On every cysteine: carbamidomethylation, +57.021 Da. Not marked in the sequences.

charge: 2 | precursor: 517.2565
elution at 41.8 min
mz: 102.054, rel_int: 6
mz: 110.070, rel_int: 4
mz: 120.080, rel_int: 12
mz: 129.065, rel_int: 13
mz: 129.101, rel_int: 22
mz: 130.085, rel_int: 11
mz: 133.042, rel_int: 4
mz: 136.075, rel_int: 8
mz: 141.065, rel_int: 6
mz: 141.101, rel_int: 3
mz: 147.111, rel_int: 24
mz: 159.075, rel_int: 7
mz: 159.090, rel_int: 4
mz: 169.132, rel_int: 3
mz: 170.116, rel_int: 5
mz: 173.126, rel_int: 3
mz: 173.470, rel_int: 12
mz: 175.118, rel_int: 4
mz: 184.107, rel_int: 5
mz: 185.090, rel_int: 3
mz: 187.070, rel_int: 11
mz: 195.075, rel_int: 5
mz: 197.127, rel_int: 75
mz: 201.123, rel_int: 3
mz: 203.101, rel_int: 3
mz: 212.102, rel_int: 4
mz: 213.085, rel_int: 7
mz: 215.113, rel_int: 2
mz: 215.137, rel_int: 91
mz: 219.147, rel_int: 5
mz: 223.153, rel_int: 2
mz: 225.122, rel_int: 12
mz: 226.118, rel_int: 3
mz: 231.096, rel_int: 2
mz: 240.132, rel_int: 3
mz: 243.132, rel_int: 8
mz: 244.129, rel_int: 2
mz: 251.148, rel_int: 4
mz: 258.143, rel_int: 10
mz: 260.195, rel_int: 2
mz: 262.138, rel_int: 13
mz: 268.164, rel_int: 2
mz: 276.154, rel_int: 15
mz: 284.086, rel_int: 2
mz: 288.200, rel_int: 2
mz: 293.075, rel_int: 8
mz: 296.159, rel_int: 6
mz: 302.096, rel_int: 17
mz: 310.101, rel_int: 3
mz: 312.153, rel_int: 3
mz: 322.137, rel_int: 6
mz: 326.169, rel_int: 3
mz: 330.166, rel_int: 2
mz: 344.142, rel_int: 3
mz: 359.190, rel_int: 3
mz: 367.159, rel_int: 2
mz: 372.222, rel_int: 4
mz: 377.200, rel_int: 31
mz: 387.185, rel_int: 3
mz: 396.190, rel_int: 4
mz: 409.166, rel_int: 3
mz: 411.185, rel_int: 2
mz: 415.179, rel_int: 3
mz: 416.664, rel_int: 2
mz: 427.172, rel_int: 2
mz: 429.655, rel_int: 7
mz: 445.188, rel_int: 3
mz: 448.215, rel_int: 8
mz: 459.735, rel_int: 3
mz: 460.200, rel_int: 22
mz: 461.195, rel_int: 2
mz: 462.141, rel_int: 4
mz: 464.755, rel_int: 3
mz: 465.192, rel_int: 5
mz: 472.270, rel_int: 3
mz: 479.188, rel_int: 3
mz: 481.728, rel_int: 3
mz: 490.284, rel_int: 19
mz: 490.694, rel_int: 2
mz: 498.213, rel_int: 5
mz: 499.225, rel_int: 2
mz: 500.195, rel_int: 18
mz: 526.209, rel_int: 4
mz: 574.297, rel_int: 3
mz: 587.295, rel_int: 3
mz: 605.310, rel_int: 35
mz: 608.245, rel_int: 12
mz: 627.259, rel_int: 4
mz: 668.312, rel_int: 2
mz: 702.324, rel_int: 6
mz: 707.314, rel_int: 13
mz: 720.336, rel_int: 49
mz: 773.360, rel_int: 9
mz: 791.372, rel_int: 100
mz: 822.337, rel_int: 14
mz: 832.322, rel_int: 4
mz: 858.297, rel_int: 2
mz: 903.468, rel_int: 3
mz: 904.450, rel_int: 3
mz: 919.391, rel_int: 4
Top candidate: EIADDLTEK, secure, 99%
Formula: C43H72N10O19
Monoisotopic mass: 1032.4975 Da
Mass error: +0.9 ppm
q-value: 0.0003
What each peak is: 791.372 (y7), 215.137 (a2), 720.336 (y6), 605.310 (y5), 377.200 (y3), 147.111 (y1), 129.101 (y1-H2O), 490.284 (y4), 302.096 (ADD internal), 276.154 (y2), 225.122 (b2-H2O), 130.085 (y1-NH3), 187.070 (AD internal), 258.143 (y2-H2O), 773.360 (y7-H2O), 243.132 (b2), 159.075 (AD-CO internal), 213.085 (TE-H2O internal), 702.324 (y6-H2O), 102.054 (a1), 296.159 (b3-H2O), 396.190 (y7^2+), 526.209 (b5-H2O), 387.185 (y7-H2O^2+), 415.179 (IADD internal), 359.190 (y3-H2O), 472.270 (y4-H2O), 587.295 (y5-H2O), 445.188 (DDLT internal), 203.101 (TE-CO internal), 312.153 (DLT-H2O internal), 904.450 (y8), 344.142 (DDL internal), 231.096 (TE internal), 330.166 (DLT internal), 411.185 (b4-H2O)
Looks chimeric with: NPDVCWDK, 2+, precursor 517.22. Ions: 212.102 (b2), 262.138 (y2), 448.215 (y3), 608.245 (y4), 707.314 (y5), 822.337 (y6), 919.391 (y7)

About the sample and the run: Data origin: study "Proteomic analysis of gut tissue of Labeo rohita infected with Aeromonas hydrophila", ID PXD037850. Species sampled: Labeo rohita. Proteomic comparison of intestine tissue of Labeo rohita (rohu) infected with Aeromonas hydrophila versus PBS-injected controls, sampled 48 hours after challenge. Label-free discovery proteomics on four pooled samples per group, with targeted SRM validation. Proteolytic enzyme: trypsin. Spectra were acquired by HCD fragmentation; the instrument was Orbitrap Fusion.